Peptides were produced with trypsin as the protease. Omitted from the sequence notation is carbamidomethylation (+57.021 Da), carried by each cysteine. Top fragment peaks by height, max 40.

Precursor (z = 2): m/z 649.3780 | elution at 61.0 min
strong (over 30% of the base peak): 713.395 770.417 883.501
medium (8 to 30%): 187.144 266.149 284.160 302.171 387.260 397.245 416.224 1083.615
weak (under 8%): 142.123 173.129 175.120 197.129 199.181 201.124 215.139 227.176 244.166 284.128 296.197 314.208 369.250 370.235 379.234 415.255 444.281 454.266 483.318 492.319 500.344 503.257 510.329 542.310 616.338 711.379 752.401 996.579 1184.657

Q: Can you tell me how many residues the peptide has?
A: It has 13 residues.

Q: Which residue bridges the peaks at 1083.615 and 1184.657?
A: The spacing of 101.042 matches threonine (T), whose residue mass is 101.048.

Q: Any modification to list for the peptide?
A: No, nothing to report.

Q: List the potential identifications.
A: LTSLLGPLSPSGR (almost certain)

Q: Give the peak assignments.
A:
y1+	175.120
y4+	416.224
y5+	503.257
y6+	616.338
y7+	713.395
y8+	770.417
y9+	883.501
y10+	996.579
y11+	1083.615
y11++	542.310
y12+	1184.657
b2+	215.139
b3+	302.171
b4+	415.255
y8-H2O+	752.401
b2-H2O+	197.129
b3-H2O+	284.160
b4-H2O+	397.245
b5-H2O+	510.329
a2+	187.144
a4+	387.260
internal SL-CO	173.129
internal LL-CO	199.181
internal SL	201.124
internal LL	227.176
internal SLL-H2O	296.197
internal SLL	314.208

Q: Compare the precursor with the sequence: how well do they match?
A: The calculated m/z comes out at 649.3774, for an error of +1.0 ppm.